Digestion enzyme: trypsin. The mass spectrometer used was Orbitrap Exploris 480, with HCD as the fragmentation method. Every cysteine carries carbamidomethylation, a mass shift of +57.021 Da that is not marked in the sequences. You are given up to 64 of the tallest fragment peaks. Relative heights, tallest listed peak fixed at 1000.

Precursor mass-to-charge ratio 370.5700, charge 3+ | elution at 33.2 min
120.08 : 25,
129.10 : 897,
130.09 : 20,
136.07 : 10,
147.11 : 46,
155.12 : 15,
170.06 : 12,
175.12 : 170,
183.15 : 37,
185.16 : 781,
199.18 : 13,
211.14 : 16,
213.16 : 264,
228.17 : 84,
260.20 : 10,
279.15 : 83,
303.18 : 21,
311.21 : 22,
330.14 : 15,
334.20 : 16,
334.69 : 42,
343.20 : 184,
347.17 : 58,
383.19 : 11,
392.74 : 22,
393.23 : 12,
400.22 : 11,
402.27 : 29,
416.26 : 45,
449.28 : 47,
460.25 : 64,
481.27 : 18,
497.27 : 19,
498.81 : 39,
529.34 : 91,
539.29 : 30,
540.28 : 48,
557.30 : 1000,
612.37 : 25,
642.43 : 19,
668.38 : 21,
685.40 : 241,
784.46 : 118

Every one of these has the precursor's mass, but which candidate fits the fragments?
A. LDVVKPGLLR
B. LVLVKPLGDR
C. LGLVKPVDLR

It's B: LVLVKPLGDR. Matched b and y ion counts: 2 for A, 12 for B and 2 for C.

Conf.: 0.99
Peak assignments:
- 175.12: y1
- 183.15: PL-CO internal
- 185.16: a2
- 211.14: PL internal
- 213.16: b2
- 228.17: VK internal
- 279.15: y5++
- 330.14: y3-NH3
- 334.20: y6-H2O++
- 334.69: y6-NH3++
- 343.20: y6++
- 347.17: y3
- 383.19: PLGD internal
- 392.74: y7++
- 402.27: b8-NH3++
- 449.28: y8++
- 460.25: y4
- 498.81: y9++
- 539.29: y5-H2O
- 540.28: y5-NH3
- 557.30: y5
- 685.40: y6
- 784.46: y7